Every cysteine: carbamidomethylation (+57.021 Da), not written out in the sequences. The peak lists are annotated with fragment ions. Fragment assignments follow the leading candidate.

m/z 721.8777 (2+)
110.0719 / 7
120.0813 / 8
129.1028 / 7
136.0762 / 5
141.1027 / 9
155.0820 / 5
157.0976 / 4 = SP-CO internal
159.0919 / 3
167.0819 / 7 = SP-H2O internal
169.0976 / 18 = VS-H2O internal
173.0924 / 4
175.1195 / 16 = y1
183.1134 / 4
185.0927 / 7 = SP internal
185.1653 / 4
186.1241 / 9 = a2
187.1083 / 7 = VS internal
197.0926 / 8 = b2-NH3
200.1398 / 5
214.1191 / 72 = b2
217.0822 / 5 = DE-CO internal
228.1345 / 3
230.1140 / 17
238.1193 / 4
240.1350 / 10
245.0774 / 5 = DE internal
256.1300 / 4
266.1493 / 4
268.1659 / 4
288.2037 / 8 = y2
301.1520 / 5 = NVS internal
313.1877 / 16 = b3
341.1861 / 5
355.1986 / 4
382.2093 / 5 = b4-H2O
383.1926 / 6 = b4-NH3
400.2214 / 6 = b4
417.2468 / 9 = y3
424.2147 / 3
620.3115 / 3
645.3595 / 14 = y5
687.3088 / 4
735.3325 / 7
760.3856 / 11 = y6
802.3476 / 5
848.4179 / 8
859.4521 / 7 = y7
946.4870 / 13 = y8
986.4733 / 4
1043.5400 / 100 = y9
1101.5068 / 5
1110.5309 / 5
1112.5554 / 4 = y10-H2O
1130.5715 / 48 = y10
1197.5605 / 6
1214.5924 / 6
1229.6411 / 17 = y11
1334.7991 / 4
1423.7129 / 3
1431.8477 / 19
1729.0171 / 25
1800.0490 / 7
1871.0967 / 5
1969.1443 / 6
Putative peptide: VNVSPSVDLDELR, firm
Backbone bonds with an ion: 10 of 12
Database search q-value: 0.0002
Organism: Streptomyces rimosus
Measured neutral mass: 1441.741 Da
Residues the ladder does not order: V1-N2, L9-D10

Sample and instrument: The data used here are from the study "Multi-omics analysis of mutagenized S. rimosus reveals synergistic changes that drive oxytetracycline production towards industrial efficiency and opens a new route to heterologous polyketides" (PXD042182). Sample species: Streptomyces rimosus subsp. rimosus. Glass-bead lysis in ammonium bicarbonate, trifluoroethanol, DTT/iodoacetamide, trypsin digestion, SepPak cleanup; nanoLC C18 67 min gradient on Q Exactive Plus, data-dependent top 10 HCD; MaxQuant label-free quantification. Sample details: material: cells. Proteolysis: trypsin. Fragments with a clear isotope pattern were recalculated as singly charged ions.